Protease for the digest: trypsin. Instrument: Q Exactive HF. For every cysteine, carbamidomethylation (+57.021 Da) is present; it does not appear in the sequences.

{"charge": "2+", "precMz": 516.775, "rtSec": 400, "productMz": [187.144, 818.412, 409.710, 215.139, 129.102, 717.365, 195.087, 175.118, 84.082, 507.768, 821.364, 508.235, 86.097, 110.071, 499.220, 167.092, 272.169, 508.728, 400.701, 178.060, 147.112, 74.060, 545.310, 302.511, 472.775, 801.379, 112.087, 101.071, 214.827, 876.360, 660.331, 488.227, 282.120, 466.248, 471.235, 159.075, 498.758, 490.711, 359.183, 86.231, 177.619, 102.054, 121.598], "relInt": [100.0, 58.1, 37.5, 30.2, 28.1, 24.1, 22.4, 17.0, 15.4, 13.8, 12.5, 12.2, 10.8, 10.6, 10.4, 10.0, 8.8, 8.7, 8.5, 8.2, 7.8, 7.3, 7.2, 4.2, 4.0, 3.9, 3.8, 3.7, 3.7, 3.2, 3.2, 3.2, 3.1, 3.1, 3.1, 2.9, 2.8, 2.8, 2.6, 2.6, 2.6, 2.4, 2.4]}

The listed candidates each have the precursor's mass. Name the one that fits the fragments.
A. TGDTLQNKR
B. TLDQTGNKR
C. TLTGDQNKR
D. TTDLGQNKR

Answer: C
Matching b and y ions: 5 for A, 5 for B, 10 for C and 4 for D.

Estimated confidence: 0.99
Annotation: 74.060 -> a1+, 84.082 -> K-NH3 immonium, 86.097 -> L/I immonium, 101.071 -> Q immonium, 112.087 -> R-NH3 immonium, 159.075 -> int. TG, 175.118 -> y1+, 187.144 -> a2+, 215.139 -> b2+, 359.183 -> y6++, 400.701 -> y7-H2O++, 409.710 -> y7++, 466.248 -> y8++, 488.227 -> b5+, 507.768 -> precursor-H2O++, 545.310 -> y4+, 660.331 -> y5+, 717.365 -> y6+, 801.379 -> y7-NH3+, 818.412 -> y7+